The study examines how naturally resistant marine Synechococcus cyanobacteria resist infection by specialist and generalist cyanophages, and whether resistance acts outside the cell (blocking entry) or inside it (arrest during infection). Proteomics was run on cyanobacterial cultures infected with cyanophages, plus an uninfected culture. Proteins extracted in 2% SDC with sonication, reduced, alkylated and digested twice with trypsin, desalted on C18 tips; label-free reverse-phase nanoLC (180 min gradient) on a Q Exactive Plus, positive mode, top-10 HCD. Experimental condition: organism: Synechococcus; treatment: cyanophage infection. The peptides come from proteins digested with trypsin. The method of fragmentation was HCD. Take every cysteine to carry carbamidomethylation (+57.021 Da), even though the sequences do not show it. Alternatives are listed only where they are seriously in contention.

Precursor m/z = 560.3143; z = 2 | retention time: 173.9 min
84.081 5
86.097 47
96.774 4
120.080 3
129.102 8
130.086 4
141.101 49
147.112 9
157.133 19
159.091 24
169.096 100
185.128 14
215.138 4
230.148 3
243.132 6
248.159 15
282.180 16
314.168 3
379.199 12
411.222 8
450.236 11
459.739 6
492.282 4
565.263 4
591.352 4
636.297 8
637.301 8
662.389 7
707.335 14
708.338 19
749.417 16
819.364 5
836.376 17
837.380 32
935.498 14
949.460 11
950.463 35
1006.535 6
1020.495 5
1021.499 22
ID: IAWSAVIMTK (prob. 0.99)
Modified residues: none | Formula: C52H86N12O13S | Error: -1.6 ppm | Share of listed intensity explained: 36% | Cleavages seen: 9 of 9 | Specificity: one end was not made by the enzyme
Annotation: 84.081 imm K-NH3, 86.097 imm L/I, 129.102 y1-H2O+, 130.086 y1-NH3+, 147.112 y1+, 157.133 a2+, 159.091 imm W, 185.128 b2+, 230.148 y2-H2O+, 248.159 y2+, 379.199 y3+, 459.739 y8-NH3++, 492.282 y4+, 591.352 y5+, 662.389 y6+, 749.417 y7+, 935.498 y8+, 1006.535 y9+